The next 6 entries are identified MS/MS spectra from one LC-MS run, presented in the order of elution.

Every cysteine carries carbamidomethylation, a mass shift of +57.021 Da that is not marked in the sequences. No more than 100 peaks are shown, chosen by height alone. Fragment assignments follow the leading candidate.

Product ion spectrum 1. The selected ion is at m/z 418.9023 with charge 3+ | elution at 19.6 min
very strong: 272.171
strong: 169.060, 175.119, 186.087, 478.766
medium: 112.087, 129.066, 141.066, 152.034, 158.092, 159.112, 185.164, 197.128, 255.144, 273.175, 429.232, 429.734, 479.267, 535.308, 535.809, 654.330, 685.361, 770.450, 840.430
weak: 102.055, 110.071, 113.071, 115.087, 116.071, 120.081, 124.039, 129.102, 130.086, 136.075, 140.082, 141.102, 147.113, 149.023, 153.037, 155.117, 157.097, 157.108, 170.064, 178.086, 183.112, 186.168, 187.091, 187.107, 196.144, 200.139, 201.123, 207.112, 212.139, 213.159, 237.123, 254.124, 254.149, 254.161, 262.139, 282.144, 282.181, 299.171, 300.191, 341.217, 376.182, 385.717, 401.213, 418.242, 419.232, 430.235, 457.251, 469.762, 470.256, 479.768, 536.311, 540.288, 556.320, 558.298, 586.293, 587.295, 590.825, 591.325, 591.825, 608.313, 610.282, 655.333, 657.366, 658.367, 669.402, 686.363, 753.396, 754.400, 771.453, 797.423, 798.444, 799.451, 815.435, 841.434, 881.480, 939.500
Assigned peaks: 175.119 y1, 272.171 y2, 401.213 y3, 385.717 y6(2+), 429.232 y7(2+), 478.766 y8(2+), 535.308 y9(2+), 186.087 b2, 299.171 b3, 157.108 y1-H2O, 254.161 y2-H2O, 255.144 y2-NH3, 540.288 y4-NH3, 654.330 y5-NH3, 753.396 y6-NH3, 840.430 y7-NH3, 939.500 y8-NH3, 469.762 y8-H2O(2+), 470.256 y8-NH3(2+), 590.825 y10-NH3(2+), 169.060 b2-NH3, 282.144 b3-NH3, 158.092 a2, 159.112 int VS-CO, 185.164 int IV-CO, 187.107 int VS, 213.159 int IV, 282.181 int IVS-H2O, 300.191 int IVS, 341.217 int QIV, 457.251 int SVNR, 102.055 imm E, 112.087 imm R-NH3, 170.064 b2-NH3 13C, 186.168 int IV-CO 13C, 187.091 b2 13C, 273.175 y2 13C, 429.734 y7(2+) 13C, 430.235 y7(2+) 13C2, 479.267 y8(2+) 13C, 479.768 y8(2+) 13C2, 535.809 y9(2+) 13C, 536.311 y9(2+) 13C2, 591.325 y10-NH3(2+) 13C, 591.825 y10-NH3(2+) 13C2, 655.333 y5-NH3 13C, 754.400 y6-NH3 13C, 841.434 y7-NH3 13C
First choice: GQIVSVNREPR [secure, 99%]
Modified residues: none | Elemental formula: C52H91N19O17 | Bond coverage: 7 of 10 | Source protein: C4a anaphylatoxin (LOC100059239, A0A9L0R7H5) | Taxon: Equus caballus

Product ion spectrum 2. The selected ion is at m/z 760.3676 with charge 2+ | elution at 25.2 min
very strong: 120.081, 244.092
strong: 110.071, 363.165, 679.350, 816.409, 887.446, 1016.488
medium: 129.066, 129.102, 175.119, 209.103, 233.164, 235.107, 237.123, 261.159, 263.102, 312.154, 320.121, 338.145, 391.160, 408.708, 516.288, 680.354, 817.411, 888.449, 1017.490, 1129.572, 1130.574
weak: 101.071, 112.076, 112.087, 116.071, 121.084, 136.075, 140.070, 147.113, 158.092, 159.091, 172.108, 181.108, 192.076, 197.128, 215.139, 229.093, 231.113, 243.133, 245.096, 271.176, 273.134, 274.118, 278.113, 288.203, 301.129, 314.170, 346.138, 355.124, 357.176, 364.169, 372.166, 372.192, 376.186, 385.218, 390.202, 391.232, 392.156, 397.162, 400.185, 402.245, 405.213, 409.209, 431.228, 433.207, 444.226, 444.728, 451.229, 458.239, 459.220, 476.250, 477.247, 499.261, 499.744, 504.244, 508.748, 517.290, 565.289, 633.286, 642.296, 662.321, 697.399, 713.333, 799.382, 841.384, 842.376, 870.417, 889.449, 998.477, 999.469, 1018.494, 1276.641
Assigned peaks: 175.119 y1, 288.203 y2, 402.245 y3, 516.288 y4, 679.350 y5, 816.409 y6, 408.708 y6(2+), 887.446 y7, 444.226 y7(2+), 1016.488 y8, 508.748 y8(2+), 1129.572 y9, 565.289 y9(2+), 1276.641 y10, 129.066 b2, 244.092 b3, 391.160 b4, 504.244 b5, 633.286 b6, 841.384 b8, 158.092 y1-NH3, 271.176 y2-NH3, 385.218 y3-NH3, 499.261 y4-NH3, 662.321 y5-NH3, 799.382 y6-NH3, 870.417 y7-NH3, 998.477 y8-H2O, 499.744 y8-H2O(2+), 101.071 a2, 363.165 a4, 476.250 a5, 181.108 int AH-CO, 209.103 int AH, 215.139 int LE-CO, 229.093 int NN, 233.164 int FL-CO, 235.107 int DF-CO, 243.133 int LE, 261.159 int FL, 263.102 int DF, 273.134 int HY-CO, 278.113 int YN, 301.129 int HY, 314.170 int LEA, 320.121 int GDF, 338.145 int EAH, 372.166 int AHY, 372.192 int FLE-H2O, 376.186 int DFL, 390.202 int FLE, 392.156 int YNN, 433.207 int GDFL, 451.229 int LEAH, 110.071 imm H, 112.087 imm R-NH3, 120.081 imm F, 136.075 imm Y, 121.084 imm F 13C, 245.096 b3 13C, 364.169 a4 13C, 409.209 y6(2+) 13C, 444.728 y7(2+) 13C, 517.290 y4 13C, 680.354 y5 13C, 817.411 y6 13C, 888.449 y7 13C, 889.449 y7 13C2, 1017.490 y8 13C, 1018.494 y8 13C2, 1130.574 y9 13C
First choice: AGDFLEAHYNNLR [secure, 99%]
Modified residues: none | Elemental formula: C67H98N20O21 | Bond coverage: 11 of 12 | Source protein: Complement C3 (C3, A0A9L0RG95) | Taxon: Equus caballus

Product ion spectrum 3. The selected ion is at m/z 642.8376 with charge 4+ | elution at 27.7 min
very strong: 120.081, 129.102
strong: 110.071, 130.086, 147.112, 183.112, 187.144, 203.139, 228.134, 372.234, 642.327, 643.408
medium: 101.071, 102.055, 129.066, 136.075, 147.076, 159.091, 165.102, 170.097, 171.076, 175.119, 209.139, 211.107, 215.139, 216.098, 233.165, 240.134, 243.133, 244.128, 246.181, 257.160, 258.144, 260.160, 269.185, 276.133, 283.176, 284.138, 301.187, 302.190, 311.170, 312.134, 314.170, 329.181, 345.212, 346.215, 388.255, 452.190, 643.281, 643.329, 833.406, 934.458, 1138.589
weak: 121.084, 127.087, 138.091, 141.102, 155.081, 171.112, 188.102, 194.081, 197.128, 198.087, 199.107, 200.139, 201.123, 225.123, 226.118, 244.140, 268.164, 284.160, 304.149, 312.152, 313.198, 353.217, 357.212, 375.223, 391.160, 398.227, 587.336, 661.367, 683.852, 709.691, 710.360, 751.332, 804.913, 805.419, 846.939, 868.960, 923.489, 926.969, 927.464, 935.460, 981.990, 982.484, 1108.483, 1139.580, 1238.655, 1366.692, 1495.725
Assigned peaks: 147.112 y1, 138.091 y2(2+), 388.255 y3, 923.489 y7, 1138.589 y9, 1366.692 y11, 683.852 y11(2+), 1495.725 y12, 804.913 y13(2+), 868.960 y14(2+), 709.691 y17(3+), 228.134 b2, 329.181 b3, 129.102 y1-H2O, 130.086 y1-NH3, 257.160 y2-H2O, 258.144 y2-NH3, 981.990 y16-NH3(2+), 211.107 b2-NH3, 311.170 b3-H2O, 312.152 b3-NH3, 200.139 a2, 301.187 a3, 357.212 int DKL, 391.160 int FQD, 101.071 imm Q, 102.055 imm E, 120.081 imm F, 136.075 imm Y, 121.084 imm F 13C, 805.419 y13(2+) 13C, 982.484 y16-NH3(2+) 13C
First choice: LNTLFQDKLEEVNTYRTDLQK [secure, 99%]
Modified residues: none | Elemental formula: C113H182N30O38 | Bond coverage: 12 of 20 | Source protein: Apolipoprotein A-IV (APOA4, A0A5F5PEE6) | Taxon: Equus caballus

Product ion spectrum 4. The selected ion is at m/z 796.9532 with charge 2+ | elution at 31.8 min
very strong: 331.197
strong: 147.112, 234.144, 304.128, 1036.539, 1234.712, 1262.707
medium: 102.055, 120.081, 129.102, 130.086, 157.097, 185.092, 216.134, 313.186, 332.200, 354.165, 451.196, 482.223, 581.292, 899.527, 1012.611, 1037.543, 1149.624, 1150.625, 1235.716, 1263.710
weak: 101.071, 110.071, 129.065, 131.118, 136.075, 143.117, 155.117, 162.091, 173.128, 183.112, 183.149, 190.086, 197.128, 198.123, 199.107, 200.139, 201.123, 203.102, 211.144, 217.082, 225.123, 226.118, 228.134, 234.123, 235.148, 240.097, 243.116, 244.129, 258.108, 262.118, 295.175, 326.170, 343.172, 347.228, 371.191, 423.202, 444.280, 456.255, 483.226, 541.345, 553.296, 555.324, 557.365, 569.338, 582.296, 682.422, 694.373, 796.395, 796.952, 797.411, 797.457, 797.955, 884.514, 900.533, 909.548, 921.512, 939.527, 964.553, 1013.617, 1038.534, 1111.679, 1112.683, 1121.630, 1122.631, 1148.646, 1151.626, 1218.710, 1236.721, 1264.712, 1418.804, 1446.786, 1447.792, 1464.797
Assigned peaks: 147.112 y1, 234.144 y2, 331.197 y3, 444.280 y4, 557.365 y5, 899.527 y8, 1012.611 y9, 1111.679 y10, 225.123 b2, 354.165 b3, 482.223 b4, 581.292 b5, 694.373 b6, 921.512 b8, 1036.539 b9, 1149.624 b10, 1262.707 b11, 1446.786 b13, 129.102 y1-H2O, 130.086 y1-NH3, 216.134 y2-H2O, 313.186 y3-H2O, 197.128 a2, 326.170 a3, 553.296 a5, 1121.630 a10, 1234.712 a11, 1418.804 a13, 796.952 p(2+), 157.097 int PS-CO, 183.149 int LP-CO, 185.092 int PS, 200.139 int QV-CO, 211.144 int LP, 228.134 int QV, 240.097 int EQ-H2O, 258.108 int EQ, 343.172 int ARD, 371.191 int LEQ, 456.255 int IARD, 101.071 imm Q, 102.055 imm E, 235.148 y2 13C, 332.200 y3 13C, 483.226 b4 13C, 582.296 b5 13C, 797.457 p(2+) 13C, 797.955 p(2+) 13C2, 900.533 y8 13C, 1013.617 y9 13C, 1037.543 b9 13C, 1112.683 y10 13C, 1122.631 a10 13C, 1150.625 b10 13C, 1151.626 b10 13C2, 1235.716 a11 13C, 1236.721 a11 13C2, 1263.710 b11 13C, 1264.712 b11 13C2, 1447.792 b13 13C
First choice: (-17.03)-QLEQVIARDLLPSK [secure, 99%]
Modified residues: cyclisation to pyroglutamate on the N-terminus | Elemental formula: C71H121N19O22 | Bond coverage: 11 of 13

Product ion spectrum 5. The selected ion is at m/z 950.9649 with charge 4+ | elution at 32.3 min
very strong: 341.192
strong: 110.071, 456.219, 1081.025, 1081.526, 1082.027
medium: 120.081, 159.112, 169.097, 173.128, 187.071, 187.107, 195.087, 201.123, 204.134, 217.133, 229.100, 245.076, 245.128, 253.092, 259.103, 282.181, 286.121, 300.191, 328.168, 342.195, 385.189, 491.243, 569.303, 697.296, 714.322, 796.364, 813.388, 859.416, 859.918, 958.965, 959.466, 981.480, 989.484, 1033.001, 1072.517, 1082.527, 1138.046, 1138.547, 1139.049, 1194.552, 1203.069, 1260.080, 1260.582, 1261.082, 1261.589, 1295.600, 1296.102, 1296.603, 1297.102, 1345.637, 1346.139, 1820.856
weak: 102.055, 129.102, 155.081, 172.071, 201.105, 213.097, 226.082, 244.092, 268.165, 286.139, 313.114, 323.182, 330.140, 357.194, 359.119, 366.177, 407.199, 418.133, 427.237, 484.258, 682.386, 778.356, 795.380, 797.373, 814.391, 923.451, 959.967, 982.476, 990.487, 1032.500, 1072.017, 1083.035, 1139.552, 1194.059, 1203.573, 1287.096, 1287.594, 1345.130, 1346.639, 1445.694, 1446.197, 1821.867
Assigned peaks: 204.134 y2, 341.192 y3, 456.219 y4, 569.303 y5, 682.386 y6, 989.484 y8, 859.416 y15(2+), 923.451 y16(2+), 958.965 y17(2+), 1032.500 y18(2+), 1081.025 y19(2+), 1138.046 y20(2+), 1260.080 y22(2+), 1295.600 y23(2+), 1345.130 y24(2+), 187.107 b2, 714.322 b8, 813.388 b9, 129.102 y1-H2O, 323.182 y3-H2O, 1072.017 y19-H2O(2+), 1194.059 y21-NH3(2+), 169.097 b2-H2O, 697.296 b8-NH3, 796.364 b9-NH3, 981.480 b11-H2O, 159.112 a2, 155.081 int GP, 172.071 int NG, 173.128 int SL-CO, 187.071 int AD, 195.087 int HG, 201.105 int PM-CO, 201.123 int SL, 217.133 int PF-CO, 226.082 int EN-H2O, 229.100 int PM, 244.092 int EN, 245.076 int DE, 245.128 int PF, 253.092 int DH, 259.103 int SNG, 282.181 int VSL-H2O, 286.121 int GPM, 286.139 int VAD, 300.191 int VSL, 328.168 int PMV, 330.140 int SNGA, 359.119 int DEN, 366.177 int LDH, 385.189 int GPMV, 427.237 int PMVV, 102.055 imm E, 110.071 imm H, 120.081 imm F, 342.195 y3 13C, 797.373 b9-NH3 13C, 814.391 b9 13C, 859.918 y15(2+) 13C, 959.466 y17(2+) 13C, 959.967 y17(2+) 13C2, 982.476 b11-H2O 13C, 990.487 y8 13C, 1033.001 y18(2+) 13C, 1072.517 y19-H2O(2+) 13C, 1081.526 y19(2+) 13C, 1082.027 y19(2+) 13C2, 1082.527 y19(2+) 13C3, 1138.547 y20(2+) 13C, 1139.049 y20(2+) 13C2, 1139.552 y20(2+) 13C3, 1194.552 y21-NH3(2+) 13C, 1260.582 y22(2+) 13C, 1261.082 y22(2+) 13C2, 1261.589 y22(2+) 13C3, 1296.102 y23(2+) 13C, 1296.603 y23(2+) 13C2, 1297.102 y23(2+) 13C3, 1345.637 y24(2+) 13C, 1346.139 y24(2+) 13C2, 1346.639 y24(2+) 13C3
First choice: VSNGAGPMVVSLVADENPFAQGALRSEDCFILDHGK [secure, 99%]
Modified residues: only the fixed ones | Elemental formula: C164H258N46O54S2 | Bond coverage: 18 of 35 | Source protein: Gelsolin (GSN, Q28372) | Taxon: Equus caballus

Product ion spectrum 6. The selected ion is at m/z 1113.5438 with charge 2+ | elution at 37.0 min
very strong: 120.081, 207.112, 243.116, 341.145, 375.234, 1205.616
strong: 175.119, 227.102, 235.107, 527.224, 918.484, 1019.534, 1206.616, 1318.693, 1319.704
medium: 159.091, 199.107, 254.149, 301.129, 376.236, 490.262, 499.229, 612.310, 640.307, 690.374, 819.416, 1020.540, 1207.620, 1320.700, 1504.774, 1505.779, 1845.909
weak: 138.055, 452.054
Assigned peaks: 175.119 y1, 375.234 y3, 490.262 y4, 690.374 y6, 819.416 y7, 918.484 y8, 1019.534 y9, 1205.616 y10, 1318.693 y11, 1504.774 y12, 235.107 b2, 207.112 a2, 199.107 int PE-CO, 227.102 int PE, 301.129 int NW, 341.145 int PEN, 527.224 int PENW, 640.307 int PENWL, 120.081 imm F, 159.091 imm W, 376.236 y3 13C, 1020.540 y9 13C, 1206.616 y10 13C, 1207.620 y10 13C2, 1319.704 y11 13C, 1320.700 y11 13C2, 1505.779 y12 13C
First choice: SFFPENWLWTVETVDLSR [secure, 99%]
Modified residues: none | Elemental formula: C105H148N24O30 | Bond coverage: 11 of 17 | Source protein: C4a anaphylatoxin (LOC100059239, A0A9L0R7H5) | Taxon: Equus caballus

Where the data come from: This one is from Equus caballus. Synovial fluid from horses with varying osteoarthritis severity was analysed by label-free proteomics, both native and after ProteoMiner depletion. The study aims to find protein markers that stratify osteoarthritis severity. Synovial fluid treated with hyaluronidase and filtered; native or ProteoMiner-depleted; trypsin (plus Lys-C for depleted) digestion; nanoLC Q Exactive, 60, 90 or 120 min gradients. Experimental condition: material: synovial fluid; extract: ProteoMiner depleted. Proteins were subjected to digestion with trypsin. Measurements were performed with Q Exactive as the instrument.